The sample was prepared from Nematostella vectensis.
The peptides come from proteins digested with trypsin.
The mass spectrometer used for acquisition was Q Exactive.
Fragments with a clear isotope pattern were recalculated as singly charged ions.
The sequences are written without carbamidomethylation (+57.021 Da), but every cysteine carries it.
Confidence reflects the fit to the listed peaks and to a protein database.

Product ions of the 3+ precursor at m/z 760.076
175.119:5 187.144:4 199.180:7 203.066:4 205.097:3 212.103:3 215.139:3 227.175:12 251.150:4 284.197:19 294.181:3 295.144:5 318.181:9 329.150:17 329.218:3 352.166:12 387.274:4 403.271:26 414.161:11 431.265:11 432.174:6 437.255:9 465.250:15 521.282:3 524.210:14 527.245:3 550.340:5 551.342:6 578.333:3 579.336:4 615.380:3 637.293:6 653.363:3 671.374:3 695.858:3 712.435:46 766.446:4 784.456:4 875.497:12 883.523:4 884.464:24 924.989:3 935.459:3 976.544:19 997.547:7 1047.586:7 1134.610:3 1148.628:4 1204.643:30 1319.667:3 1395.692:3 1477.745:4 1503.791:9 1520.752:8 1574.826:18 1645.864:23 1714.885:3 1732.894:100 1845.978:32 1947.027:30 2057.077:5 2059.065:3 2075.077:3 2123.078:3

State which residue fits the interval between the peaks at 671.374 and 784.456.
With a residue mass of 113.084, leucine or isoleucine (L/I) matches the gap of 113.082.

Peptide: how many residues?
22 residues in total.

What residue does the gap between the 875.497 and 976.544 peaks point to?
Difference 101.047, in line with threonine (T) (residue mass 101.048).

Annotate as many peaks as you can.
y1 +R 175.119, y3 +LV 387.274, y5 +LD 615.380, y6 +P 712.435, y7 +Y 875.497, y8 +T 976.544, y9 +A 1047.586, y10 +T 1148.628, y12 +SC 1395.692, y17^2+ 924.989, b2 +LT 215.139, b8 671.374, b9 +I 784.456, b10 +V 883.523, y13-17 1477.745, b8-18 653.363, b9-18 766.446, a2 187.144

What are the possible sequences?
{"LTAGSLAGIVSCTATYPLDLVR": "99%"}